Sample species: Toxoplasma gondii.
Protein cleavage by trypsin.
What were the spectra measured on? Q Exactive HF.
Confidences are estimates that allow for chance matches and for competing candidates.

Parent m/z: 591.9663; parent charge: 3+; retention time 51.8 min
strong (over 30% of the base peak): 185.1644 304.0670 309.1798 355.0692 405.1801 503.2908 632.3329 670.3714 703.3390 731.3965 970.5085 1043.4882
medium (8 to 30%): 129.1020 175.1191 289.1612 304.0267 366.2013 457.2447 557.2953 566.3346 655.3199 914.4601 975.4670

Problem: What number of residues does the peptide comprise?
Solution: Peptide length = 15 residues.

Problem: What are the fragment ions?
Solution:
y1 +R: 175.1191
y2 +N: 289.1612
y4 +TL: 503.2908
y5 +E: 632.3329
y6 +V: 731.3965
y6²⁺: 366.2013
y8 +DE: 975.4670
b5: 557.2953
b6 +I: 670.3714
b8 +ED: 914.4601
b9 +E: 1043.4882

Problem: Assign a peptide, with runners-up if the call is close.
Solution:
* KVEAEIEDEVETLNR (near certain, 99%)